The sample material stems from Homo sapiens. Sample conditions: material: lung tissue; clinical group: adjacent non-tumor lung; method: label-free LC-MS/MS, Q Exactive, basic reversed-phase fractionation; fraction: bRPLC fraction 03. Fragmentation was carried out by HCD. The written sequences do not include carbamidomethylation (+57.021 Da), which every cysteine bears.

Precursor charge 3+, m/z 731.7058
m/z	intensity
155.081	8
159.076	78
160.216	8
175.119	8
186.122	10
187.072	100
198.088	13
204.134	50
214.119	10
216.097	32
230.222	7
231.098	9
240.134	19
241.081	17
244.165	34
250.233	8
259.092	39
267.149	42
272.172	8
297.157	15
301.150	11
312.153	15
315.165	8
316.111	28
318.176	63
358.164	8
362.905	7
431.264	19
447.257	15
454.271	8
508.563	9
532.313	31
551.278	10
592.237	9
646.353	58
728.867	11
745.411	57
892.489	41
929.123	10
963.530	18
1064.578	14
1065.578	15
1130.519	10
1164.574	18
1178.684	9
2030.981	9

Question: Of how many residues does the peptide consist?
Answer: 20 residues long.

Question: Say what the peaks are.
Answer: 204.134: y_2 +GK | 318.176: y_3 +N | 431.264: y_4 +L | 532.313: y_5 +T | 646.353: y_6 +N | 745.411: y_7 +V | 892.489: y_8 +F | 963.530: y_9 +A | 1064.578: y_10 +T | 187.072: b_2 +GE | 316.111: b_3 +E | 186.122: y_2-H2O | 301.150: y_3-NH3 | 315.165: y_6-NH3++ | 159.076: a_2 | 198.088: int. NT-H2O | 214.119: int. VN | 216.097: int. NT | 231.098: int. TE | 241.081: int. EE-H2O | 259.092: int. EE | 358.164: int. EEV | 1065.578: y_10 13C

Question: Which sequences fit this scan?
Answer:
1) GEEEVNTEKLTAFVNTLNGK	99%

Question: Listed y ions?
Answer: y2, y3, y4, y5, y6, y7, y8, y9 and y10.

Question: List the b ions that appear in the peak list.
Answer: b2 and b3.